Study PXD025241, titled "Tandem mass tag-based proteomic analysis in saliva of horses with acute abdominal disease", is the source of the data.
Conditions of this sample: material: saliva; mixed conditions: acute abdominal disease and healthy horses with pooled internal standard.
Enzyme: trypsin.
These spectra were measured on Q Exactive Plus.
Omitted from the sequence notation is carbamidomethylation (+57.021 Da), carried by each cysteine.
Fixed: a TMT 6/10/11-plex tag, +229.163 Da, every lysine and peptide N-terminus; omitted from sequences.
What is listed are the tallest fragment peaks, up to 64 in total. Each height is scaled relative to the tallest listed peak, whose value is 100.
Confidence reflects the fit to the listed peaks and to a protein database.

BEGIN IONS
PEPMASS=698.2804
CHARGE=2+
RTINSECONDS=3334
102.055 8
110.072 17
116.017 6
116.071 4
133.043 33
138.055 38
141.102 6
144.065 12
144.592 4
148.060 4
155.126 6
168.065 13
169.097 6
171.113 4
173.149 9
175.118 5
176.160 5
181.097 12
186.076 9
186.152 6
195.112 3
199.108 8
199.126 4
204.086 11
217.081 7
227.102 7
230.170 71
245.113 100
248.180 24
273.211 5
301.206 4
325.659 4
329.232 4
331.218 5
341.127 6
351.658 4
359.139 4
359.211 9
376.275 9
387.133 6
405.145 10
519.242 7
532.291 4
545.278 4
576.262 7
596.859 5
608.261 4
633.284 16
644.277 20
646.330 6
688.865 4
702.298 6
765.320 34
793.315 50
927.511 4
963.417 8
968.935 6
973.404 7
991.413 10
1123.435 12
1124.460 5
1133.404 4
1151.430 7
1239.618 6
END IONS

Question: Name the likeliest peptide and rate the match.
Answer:
1. ECGGCPTCPE | secure, 99%

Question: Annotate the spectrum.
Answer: 102.055 = imm(E) | 133.043 = imm(C(cam)) | 148.060 = y1 | 227.102 = y2-18 | 230.170 = intact tag | 245.113 = y2 | 331.218 = a1 | 341.127 = int. CPT-18 | 359.139 = int. CPT | 359.211 = b1 | 387.133 = y3-18 | 405.145 = y3 | 519.242 = b2 | 576.262 = b3 | 633.284 = b4 | 765.320 = a5 | 793.315 = b5 | 963.417 = a7 | 973.404 = b7-18 | 991.413 = b7

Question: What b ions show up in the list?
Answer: b1, b2, b3, b4, b5 and b7.

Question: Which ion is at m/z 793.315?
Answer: The peak at m/z 793.315 comes from b5, that is, the first 5 residues (ECGGC), charge 1+.

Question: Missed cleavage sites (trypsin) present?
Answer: Zero missed sites.